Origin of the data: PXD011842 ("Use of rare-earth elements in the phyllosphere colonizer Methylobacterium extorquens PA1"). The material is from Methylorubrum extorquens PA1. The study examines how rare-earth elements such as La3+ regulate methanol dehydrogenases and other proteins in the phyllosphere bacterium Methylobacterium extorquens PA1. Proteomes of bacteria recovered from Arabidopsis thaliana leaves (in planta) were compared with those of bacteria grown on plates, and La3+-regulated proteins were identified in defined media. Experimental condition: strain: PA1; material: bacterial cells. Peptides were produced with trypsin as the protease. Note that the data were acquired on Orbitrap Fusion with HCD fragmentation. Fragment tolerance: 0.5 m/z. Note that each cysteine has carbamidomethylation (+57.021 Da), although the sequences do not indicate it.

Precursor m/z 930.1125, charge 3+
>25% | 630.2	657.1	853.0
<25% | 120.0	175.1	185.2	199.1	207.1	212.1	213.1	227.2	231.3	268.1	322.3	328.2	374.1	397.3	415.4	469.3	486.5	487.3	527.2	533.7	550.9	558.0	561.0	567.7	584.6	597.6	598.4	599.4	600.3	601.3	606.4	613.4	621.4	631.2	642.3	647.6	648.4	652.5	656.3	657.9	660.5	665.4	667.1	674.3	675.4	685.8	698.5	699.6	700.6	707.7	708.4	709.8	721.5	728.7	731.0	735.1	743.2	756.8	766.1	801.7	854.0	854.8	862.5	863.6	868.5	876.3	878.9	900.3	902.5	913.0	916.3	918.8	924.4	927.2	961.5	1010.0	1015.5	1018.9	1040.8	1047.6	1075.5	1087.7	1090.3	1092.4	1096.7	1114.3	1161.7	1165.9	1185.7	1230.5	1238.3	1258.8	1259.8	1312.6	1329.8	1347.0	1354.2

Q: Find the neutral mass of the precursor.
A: From (m/z − 1.00728) × 3 we get 2787.316 Da.

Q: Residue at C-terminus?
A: Arginine (R)

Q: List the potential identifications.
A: VLTEGFHNESPTFAPNGQYVMFFR [high, 99%]

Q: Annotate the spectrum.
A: 120.0 [F immonium], 175.1 [y1], 185.2 [a2], 322.3 [y2], 469.3 [y3], 600.3 [y4], 630.2 [y10 2+], 657.1 [b12 2+], 665.4 [y11 2+], 699.6 [y5], 700.6 [y5 iso1], 721.5 [b13-H2O 2+], 766.1 [b14 2+], 900.3 [b17 2+], 1047.6 [y8], 1096.7 [b10-H2O], 1161.7 [y9], 1238.3 [y21 2+], 1258.8 [y10], 1259.8 [y10 iso1], 1329.8 [y11]

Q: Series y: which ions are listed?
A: y1, y2, y3, y4, y5, y8, y9, y10, y11 and y21.

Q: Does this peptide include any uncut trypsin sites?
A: None.

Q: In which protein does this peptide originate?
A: Tol-Pal system protein TolB (tolB, A0AAX3WHL1), residues 382 to 405.

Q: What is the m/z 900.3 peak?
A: The peak at m/z 900.3 is assigned to b17 2+, which represents the first 17 residues (VLTEGFHNESPTFAPNG), charge 2+.